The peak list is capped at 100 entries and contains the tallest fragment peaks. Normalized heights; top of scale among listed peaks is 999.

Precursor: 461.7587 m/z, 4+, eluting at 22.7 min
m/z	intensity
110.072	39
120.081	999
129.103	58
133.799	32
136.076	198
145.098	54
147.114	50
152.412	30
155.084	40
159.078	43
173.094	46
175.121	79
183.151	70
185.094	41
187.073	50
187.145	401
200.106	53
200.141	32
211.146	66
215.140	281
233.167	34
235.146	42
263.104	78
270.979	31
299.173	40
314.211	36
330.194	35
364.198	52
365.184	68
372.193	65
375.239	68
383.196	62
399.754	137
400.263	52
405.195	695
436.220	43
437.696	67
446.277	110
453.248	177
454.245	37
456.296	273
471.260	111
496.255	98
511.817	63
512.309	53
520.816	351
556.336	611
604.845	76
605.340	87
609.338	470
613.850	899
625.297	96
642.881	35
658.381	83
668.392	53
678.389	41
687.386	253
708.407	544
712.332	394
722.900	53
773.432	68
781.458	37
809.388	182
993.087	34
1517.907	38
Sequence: QAVTAFDAEIIERKPR (confident)
Molecular formula: C81H134N24O25
Calculated mass: 1842.9952 Da
Precursor error: +5.7 ppm
Protein: DNA polymerase III subunit gamma/tau (dnaX, A0A4P6HKX7)
Observed mass: 1843.006 Da
Fragment matches: 120.081 -> F immonium; 145.098 -> int. TA-CO; 155.084 -> int. TA-H2O; 159.078 -> int. DA-CO; 173.094 -> int. TA; 175.121 -> y1; 187.073 -> int. DA; 200.106 -> b2; 263.104 -> int. FD; 299.173 -> b3; 383.196 -> b4-NH3; 399.754 -> y6^2; 400.263 -> y3; 453.248 -> b5-H2O; 456.296 -> y7^2; 471.260 -> b5; 511.817 -> y8-H2O^2; 512.309 -> y8-NH3^2; 520.816 -> y8^2; 556.336 -> y9^2; 604.845 -> y10-H2O^2; 605.340 -> y10-NH3^2; 613.850 -> y10^2; 668.392 -> y5-NH3; 678.389 -> y11-H2O^2; 687.386 -> y11^2; 722.900 -> y12^2; 773.432 -> y13^2

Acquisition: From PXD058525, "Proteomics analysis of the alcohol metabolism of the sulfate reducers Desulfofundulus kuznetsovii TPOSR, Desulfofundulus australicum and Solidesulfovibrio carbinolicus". Digested with trypsin. Fragmentation by HCD; spectra measured on Orbitrap Exploris 480.